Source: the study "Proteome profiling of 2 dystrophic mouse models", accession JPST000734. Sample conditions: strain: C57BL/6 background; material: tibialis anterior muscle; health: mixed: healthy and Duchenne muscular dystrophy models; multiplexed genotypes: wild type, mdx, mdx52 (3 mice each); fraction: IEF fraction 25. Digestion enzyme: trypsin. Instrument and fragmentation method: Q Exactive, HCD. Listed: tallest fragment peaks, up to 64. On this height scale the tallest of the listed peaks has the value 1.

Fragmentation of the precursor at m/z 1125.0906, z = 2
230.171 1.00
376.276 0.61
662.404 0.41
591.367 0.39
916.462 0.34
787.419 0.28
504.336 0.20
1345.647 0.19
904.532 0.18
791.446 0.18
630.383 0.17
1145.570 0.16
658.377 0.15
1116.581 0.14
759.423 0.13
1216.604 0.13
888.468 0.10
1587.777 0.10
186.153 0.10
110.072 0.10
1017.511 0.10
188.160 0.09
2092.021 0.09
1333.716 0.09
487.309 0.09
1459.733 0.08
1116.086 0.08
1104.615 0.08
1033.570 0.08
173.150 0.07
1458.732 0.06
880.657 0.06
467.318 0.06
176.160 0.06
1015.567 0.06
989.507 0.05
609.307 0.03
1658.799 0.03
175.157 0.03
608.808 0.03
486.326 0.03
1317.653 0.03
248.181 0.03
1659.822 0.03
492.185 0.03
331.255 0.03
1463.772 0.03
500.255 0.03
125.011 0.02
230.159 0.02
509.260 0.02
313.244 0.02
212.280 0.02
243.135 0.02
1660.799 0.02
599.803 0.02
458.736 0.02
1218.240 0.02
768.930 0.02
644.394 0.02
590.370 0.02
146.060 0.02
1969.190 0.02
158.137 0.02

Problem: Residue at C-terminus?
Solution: K, that is, lysine.

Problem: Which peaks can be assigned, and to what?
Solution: 230.171 is whole tag, 376.276 is y1, 662.404 is y4, 591.367 is y3, 504.336 is y2, 1345.647 is b9, 904.532 is y6, 791.446 is y5, 1145.570 is b7, 1116.581 is precursor-NH3++, 1216.604 is b8, 1587.777 is b11, 110.072 is imm H, 487.309 is y2-NH3, 1459.733 is b10 isotope, 1116.086 is precursor-H2O++, 1104.615 is y8, 1033.570 is y7, 1458.732 is b10, 1015.567 is y7-H2O, 609.307 is b8++ isotope, 1658.799 is b12, 608.808 is b8++, 486.326 is b2, 243.135 is EL internal, 599.803 is b8-H2O++, 644.394 is y4-H2O

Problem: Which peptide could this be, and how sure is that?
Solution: QK(tmt)YEETHAELEASQK(tmt) (confident)

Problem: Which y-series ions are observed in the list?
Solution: y1, y2, y3, y4, y5, y6, y7 and y8.

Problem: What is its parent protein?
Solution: Myosin-2 (Myh2, G3UW82), residues 1465 to 1479; the same sequence is also encoded elsewhere (other genes: 1).

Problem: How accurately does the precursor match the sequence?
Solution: Calculated m/z 1125.0943 implies an error of -3.3 ppm.

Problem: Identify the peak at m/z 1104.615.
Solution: The peak at m/z 1104.615 is y8: the last 8 residues (AELEASQK), charge 1+.